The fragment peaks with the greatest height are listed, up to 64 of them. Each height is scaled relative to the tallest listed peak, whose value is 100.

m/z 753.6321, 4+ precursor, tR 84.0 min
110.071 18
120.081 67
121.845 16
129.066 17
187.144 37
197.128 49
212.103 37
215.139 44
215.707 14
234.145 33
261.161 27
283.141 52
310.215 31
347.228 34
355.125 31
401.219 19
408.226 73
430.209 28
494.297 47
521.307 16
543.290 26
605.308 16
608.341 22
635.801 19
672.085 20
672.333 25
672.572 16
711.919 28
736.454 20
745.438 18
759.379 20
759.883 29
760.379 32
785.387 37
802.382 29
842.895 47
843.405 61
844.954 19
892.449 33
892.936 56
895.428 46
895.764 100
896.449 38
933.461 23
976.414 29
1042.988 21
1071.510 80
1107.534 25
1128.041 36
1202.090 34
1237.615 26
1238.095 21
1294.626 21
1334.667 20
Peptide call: ITIPNAFLGSDVVDWLYHHVEGFPER
Probability correct: 90%
Error: +0.5 ppm; Explained intensity: 47%; Bonds covered: 11 of 25; Protein: Segment polarity protein dishevelled homolog DVL-2 (DVL2, O14641); Position in protein: 447-472; Protein's organism: Homo sapiens; Observed mass: 3010.499 Da
Annotated peaks:
- H immonium, 110.071
- F immonium, 120.081
- a2+, 187.144
- b2-H2O+, 197.128
- b2+, 215.139
- int(PNA), 283.141
- b3-H2O+, 310.215
- y3+, 401.219
- int(PNAF), 430.209
- b5-H2O+, 521.307
- int(PNAFL), 543.290
- y5+, 605.308
- y10++, 635.801
- y12++, 785.387
- y13++, 842.895
- y23+++, 895.428
- y23+++ isotope, 895.764
- y15-NH3++, 933.461
- y17++, 1042.988
- y18++, 1071.510
- y9+, 1107.534
- y19++, 1128.041

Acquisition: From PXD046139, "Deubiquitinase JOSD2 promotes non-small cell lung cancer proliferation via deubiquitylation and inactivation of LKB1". Organism: Homo sapiens. Experimental condition: material: cell lysate affinity pull-down. Digestion enzyme: trypsin. Acquisition: HCD on Q Exactive Plus.